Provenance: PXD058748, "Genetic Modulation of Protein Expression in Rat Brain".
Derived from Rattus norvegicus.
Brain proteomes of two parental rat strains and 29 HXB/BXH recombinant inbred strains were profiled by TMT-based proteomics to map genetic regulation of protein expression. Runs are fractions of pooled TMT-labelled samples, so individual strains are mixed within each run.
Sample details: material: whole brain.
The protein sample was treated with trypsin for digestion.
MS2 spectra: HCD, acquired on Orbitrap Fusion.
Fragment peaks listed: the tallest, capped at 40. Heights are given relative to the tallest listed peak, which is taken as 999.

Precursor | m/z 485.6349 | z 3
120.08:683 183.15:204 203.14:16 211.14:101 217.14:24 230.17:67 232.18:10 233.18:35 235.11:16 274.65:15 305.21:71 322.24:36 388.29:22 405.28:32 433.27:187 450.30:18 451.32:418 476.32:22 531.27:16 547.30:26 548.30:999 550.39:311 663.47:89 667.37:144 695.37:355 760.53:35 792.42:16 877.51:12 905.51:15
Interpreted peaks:
451.32  y1
550.39  y2
663.47  y3
760.53  y4
433.27  b1
548.30  b2
695.37  b3
792.42  b4
905.51  b5
531.27  b2-NH3
405.28  a1
667.37  a3
877.51  a5
183.15  int(PL-CO)
211.14  int(PL)
120.08  imm F
305.21  tag ion
Peptide matches:
  [TMTpro]-QDFPLVK[TMTpro]: 0.99
Modified residues: a TMTpro tag on the N-terminus and a TMTpro tag on K7
Formula: C56[13C]14H113N11[15N]4O17
Theoretical neutral mass: 1453.8790 Da
Error: +2.7 ppm
Bonds covered: 6 of 6
Residues the ladder does not order: none